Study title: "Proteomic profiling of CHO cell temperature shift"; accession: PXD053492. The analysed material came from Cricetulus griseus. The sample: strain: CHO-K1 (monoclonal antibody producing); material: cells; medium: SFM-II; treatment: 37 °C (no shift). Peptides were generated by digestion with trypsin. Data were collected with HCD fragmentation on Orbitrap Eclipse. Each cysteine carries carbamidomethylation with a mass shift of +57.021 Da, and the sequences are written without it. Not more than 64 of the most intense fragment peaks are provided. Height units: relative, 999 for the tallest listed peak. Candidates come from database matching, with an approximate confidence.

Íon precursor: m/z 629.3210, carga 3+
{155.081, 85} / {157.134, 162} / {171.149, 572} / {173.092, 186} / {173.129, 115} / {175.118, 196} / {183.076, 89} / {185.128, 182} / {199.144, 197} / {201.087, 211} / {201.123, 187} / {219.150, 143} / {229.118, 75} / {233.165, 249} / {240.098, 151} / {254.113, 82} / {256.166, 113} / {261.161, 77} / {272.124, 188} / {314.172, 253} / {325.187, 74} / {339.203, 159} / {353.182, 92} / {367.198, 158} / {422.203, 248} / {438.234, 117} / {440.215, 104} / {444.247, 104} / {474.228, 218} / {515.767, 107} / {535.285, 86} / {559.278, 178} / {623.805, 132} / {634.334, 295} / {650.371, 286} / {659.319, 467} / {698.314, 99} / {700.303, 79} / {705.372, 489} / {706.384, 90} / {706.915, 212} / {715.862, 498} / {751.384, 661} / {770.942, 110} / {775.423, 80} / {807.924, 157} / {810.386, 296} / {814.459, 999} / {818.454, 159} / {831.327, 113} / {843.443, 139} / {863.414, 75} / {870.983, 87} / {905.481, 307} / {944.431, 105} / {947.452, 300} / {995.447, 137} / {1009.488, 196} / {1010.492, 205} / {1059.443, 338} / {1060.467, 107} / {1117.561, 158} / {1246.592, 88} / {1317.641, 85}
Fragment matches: y1 at 175.118; y6 at 650.371; y7 at 810.386; y8 at 947.452; y8^2 at 474.228; y10 at 1117.561; y10^2 at 559.278; y11 at 1246.592; y11^2 at 623.805; y12 at 1317.641; y12^2 at 659.319; y13^2 at 715.862; y14^2 at 751.384; y15^2 at 807.924; y16^2 at 843.443; b2 at 201.087; b3 at 272.124; b2-H2O at 183.076; b3-H2O at 254.113; b4-H2O at 367.198; b5-H2O at 438.234; a2 at 173.092; int AAL at 256.166; int LAE at 314.172
Likeliest peptide: EAALALAEGLHCGSALFR, confident, 99%
Chemical formula: C82H132N24O25S | Precursor mass error: -5.5 ppm | Matched intensity: 41% | Backbone bonds with an ion: 11 of 17 | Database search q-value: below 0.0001 | Source protein: Deoxyhypusine hydroxylase (DOHH, G3HSJ6) | Taxon: Cricetulus griseus | Order not shown by the fragments: E1-A2, G9-L10, G13-F17